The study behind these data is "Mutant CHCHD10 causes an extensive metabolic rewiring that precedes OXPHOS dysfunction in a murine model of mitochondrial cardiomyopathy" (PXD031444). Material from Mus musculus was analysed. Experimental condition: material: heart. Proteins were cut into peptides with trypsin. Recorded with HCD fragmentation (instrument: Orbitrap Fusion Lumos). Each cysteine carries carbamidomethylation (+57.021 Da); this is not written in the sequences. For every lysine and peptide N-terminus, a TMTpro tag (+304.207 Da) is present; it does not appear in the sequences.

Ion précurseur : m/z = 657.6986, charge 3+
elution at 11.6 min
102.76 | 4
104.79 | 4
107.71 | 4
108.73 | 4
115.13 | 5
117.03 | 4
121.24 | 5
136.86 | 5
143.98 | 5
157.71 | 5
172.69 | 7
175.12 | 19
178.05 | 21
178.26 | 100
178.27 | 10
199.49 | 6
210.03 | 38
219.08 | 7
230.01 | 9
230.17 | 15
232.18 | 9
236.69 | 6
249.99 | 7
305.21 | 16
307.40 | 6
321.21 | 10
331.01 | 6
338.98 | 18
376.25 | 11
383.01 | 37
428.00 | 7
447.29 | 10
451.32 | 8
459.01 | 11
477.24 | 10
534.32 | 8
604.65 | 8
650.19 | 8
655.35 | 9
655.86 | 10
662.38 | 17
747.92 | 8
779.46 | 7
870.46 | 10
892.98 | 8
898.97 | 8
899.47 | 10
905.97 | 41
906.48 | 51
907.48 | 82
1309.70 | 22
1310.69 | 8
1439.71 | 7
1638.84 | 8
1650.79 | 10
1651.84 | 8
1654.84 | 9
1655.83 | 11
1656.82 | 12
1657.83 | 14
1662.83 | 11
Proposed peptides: {"AASQPSKSEQSSR": "90%"}
Modifications: only the fixed ones | Elemental formula: C69[13C]14H141N21[15N]4O29 | Calculated mass: 1970.0678 Da | Cleavages seen: 6 of 12 | Taxon: Mus musculus
Annotated peaks: 175.12 is y(1); 305.21 is whole tag; 376.25 is b(1); 447.29 is b(2); 477.24 is y(4); 534.32 is b(3); 655.35 is y(9)++; 655.86 is y(9)++ M+1; 662.38 is b(4); 747.92 is b(9)++; 1309.70 is y(9)